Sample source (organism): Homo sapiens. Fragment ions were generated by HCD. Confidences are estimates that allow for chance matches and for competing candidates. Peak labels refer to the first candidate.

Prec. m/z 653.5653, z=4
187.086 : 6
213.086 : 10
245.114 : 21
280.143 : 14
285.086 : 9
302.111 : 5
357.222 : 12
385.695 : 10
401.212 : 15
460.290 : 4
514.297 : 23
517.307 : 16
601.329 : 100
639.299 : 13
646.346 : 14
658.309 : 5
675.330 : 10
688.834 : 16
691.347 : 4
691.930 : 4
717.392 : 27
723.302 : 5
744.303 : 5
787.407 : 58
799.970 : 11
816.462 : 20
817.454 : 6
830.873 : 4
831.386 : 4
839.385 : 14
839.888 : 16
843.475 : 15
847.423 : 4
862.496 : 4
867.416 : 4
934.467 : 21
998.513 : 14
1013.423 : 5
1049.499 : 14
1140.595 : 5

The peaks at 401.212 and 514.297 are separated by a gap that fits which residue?
The residue matching the gap of 113.085 is leucine or isoleucine (L/I), residue mass 113.084.

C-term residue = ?
It is glutamate (E).

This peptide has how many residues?
21 residues long.

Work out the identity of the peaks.
- y2, 245.114
- y3, 401.212
- y4, 514.297
- y5, 601.329
- y6, 787.407
- y8, 1049.499
- b6, 691.347
- b8, 934.467
- b11^2, 639.299
- b12^2, 688.834
- b14^2, 839.385
- y6-NH3^2, 385.695
- b14-NH3^2, 830.873
- int DP, 213.086
- int WD, 302.111
- int SLR, 357.222
- int PDMVWD, 744.303
- b14^2 isotope, 839.888

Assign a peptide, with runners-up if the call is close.
NPQTHLKDPDMVWDFWSLRPE
Confidence: 0.99

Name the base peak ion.
You are looking at y5 at m/z 601.329, which corresponds to the last 5 residues (SLRPE), charge 1+.

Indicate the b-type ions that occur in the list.
b6, b8, b11, b12 and b14.